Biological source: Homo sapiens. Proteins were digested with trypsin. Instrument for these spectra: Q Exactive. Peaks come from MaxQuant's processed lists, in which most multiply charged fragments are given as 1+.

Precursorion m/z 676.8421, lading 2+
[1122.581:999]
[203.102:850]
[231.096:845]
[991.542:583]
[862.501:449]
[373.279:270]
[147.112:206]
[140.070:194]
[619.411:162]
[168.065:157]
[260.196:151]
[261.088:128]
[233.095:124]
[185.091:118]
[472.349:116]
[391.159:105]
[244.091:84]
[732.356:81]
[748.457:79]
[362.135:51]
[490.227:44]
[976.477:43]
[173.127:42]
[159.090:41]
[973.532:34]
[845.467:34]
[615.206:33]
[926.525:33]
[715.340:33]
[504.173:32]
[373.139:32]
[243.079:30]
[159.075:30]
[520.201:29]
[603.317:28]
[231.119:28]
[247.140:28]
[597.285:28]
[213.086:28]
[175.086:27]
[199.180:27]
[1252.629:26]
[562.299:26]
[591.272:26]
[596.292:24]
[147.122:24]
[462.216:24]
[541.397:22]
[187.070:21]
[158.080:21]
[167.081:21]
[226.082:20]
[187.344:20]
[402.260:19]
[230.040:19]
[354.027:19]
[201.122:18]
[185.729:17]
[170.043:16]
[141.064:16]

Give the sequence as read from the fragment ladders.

The neutral mass of the precursor (m/z 676.8421, 2+) is 1351.670 Da.

With water plus a proton (19.018) as the starting point, the y ladder from the C-terminus reads:
y1 147.112: +128.094 = K
y2 260.196: +113.084 = L/I
y3 373.279: +113.083 = L/I
y4 472.349: +99.070 = V
y5 619.411: +147.062 = F
y6 748.457: +129.046 = E
y7 862.501: +114.044 = N
y8 991.542: +129.041 = E
y9 1122.581: +131.039 = M
Difference between MH+ and the last y ion: 230.10 = possibly E + T, or M + V (order not shown)

b ladder as read from the N-terminus, with a proton (1.007) as the base:
b2 231.096: +230.089 = possibly E + T (order not shown)
b3 362.135: +131.039 = M

These steps get as far as (230.089 Da)MENEFVLLK, leaving the gaps open. L stands for leucine or isoleucine, which have the same mass.

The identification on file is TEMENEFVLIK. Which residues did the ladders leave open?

The gap of 230.089 is TE, calculated 230.090.
The peptide's calculated mass is 1351.669 Da.

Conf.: 0.99
Peak assignments:
ion	m/z
y9	1122.58
a2	203.10
b2	231.10
y8	991.54
y7	862.50
y3	373.28
y1	147.11
y5	619.41
y2	260.20
int EM	261.09
int EM-CO	233.10
y4	472.35
int NEF	391.16
int EN	244.09
y6	748.46
b3	362.14
int NEFV	490.23
y8-H2O	973.53
y7-NH3	845.47
int EMEN	504.17
int EM-H2O	243.08
int ENEF	520.20
b2-H2O	213.09
int EN-H2O	226.08